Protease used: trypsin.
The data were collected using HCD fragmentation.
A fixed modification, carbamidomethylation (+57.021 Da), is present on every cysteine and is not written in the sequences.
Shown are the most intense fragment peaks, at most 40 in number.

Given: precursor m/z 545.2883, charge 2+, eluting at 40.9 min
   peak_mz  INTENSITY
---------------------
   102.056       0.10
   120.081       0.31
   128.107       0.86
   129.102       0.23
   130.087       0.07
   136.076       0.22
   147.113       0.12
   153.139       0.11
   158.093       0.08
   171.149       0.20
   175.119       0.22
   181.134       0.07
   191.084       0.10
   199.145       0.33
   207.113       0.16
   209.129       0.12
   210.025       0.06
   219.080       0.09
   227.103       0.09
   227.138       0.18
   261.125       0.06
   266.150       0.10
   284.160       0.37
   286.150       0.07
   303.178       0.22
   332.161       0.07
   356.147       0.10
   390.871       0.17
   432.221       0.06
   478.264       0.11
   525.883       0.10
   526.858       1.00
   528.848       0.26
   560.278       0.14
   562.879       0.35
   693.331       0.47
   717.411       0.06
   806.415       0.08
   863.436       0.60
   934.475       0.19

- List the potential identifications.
  [+42.0106]-LAGLFNEQR
Certainty: 0.99

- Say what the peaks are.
  immonium E (102.056) | immonium F (120.081) | a1 (128.107) | y1-NH3 (158.093) | y1 (175.119) | a2 (199.145) | b2-H2O (209.129) | b2 (227.138) | b3-H2O (266.150) | b3 (284.160) | y2-NH3 (286.150) | y2 (303.178) | y3 (432.221) | y5 (693.331) | y6 (806.415) | y7 (863.436) | y8 (934.475)